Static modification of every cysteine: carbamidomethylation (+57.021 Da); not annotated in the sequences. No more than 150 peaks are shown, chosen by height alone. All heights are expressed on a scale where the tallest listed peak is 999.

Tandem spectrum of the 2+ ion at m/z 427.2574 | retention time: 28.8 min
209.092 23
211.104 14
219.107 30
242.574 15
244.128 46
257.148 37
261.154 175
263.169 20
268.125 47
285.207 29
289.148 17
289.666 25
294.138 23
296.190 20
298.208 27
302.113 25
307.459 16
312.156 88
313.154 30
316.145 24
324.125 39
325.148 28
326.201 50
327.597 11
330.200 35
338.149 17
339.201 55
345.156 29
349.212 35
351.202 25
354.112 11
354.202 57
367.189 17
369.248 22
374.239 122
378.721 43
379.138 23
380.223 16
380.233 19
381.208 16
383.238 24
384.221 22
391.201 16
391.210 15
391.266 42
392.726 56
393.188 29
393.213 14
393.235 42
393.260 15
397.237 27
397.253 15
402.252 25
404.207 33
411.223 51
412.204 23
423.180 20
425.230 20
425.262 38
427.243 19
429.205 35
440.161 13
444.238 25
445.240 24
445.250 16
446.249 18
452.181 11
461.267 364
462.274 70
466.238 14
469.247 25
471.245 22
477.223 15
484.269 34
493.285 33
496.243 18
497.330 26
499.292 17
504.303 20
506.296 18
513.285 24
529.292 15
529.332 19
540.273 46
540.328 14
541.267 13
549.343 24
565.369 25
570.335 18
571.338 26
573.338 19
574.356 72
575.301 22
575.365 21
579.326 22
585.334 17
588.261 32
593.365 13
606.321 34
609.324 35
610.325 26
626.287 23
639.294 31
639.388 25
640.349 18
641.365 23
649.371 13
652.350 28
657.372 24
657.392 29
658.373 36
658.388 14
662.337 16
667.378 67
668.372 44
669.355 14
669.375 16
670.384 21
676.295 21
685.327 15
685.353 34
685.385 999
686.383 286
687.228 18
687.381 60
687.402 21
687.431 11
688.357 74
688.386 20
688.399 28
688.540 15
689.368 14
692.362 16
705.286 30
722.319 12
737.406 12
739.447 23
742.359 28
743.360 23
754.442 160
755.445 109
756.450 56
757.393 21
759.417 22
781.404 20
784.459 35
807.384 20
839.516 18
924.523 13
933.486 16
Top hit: VPT[Dehydrated]ISINK
Reliability: strong
Mods: dehydration on T3 | Elemental formula: C39H68N10O11 | Monoisotopic mass: 852.5069 Da | Matched intensity: 22% | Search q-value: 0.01 | Measured neutral mass: 852.500 Da | Order not shown by the fragments: N7-K8
What each peak is:
m/z 261.154: y(2)
m/z 374.239: y(3)
m/z 461.267: y(4)
m/z 574.356: y(5)
m/z 657.392: y(6)
m/z 754.442: y(7)
m/z 593.365: b(6)
m/z 244.128: y(2)-NH3
m/z 444.238: y(4)-NH3
m/z 639.388: y(6)-H2O
m/z 737.406: y(7)-NH3
m/z 565.369: a(6)
m/z 462.274: y(4) M+1
m/z 575.365: y(5) M+1
m/z 755.445: y(7) M+1
m/z 756.450: y(7) M+2

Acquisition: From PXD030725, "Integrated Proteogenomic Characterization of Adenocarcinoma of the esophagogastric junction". Sample source (organism): Homo sapiens. Sample conditions: material: esophagogastric junction tissue. Protease used: trypsin. The instrument used was autoflex.